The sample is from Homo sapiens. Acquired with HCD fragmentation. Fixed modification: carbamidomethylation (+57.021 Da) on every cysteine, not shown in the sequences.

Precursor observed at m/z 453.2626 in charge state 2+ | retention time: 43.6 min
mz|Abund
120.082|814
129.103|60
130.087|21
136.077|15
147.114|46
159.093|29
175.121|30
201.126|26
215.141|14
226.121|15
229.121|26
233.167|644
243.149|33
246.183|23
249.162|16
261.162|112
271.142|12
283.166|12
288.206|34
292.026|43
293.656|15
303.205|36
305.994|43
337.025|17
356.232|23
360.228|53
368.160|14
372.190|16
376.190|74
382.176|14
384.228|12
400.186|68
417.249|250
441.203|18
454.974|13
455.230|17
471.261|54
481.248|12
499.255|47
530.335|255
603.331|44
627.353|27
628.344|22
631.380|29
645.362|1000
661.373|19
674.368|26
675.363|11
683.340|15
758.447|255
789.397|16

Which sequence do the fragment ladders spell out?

Precursor m/z = 453.2626, charge = 2+, neutral mass = 904.511 Da.

Starting from water plus a proton (19.018), the y series reads from the C-terminus:
y1 147.114: +128.096 = K
y2 246.183: +99.069 = V
y3 303.205: +57.022 = G
y4 360.228: +57.023 = G
y5 417.249: +57.021 = G
y6 530.335: +113.086 = L/I
y7 645.362: +115.027 = D
y8 758.447: +113.085 = L/I
Subtract the last y ion from the whole peptide (MH+): 147.07 = F

b ions, from the N-terminus, starting at a proton (1.007):
b2 261.162: +260.155 = perhaps F + L/I (order unknown)
b3 376.190: +115.028 = D

FLDLGGGVK, calculated mass 904.502 Da, is the peptide that was matched. The mass differences alone cannot distinguish L from I.

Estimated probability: 0.99
Matched peaks: {"120.082": "immonium F", "129.103": "y1-H2O", "130.087": "y1-NH3", "147.114": "y1", "201.126": "internal LD-CO", "229.121": "internal LD", "233.167": "a2", "243.149": "b2-H2O", "246.183": "y2", "261.162": "b2", "271.142": "internal GGGV", "303.205": "y3", "360.228": "y4", "376.190": "b3", "417.249": "y5", "471.261": "b4-H2O", "530.335": "y6", "627.353": "y7-H2O", "645.362": "y7", "758.447": "y8"}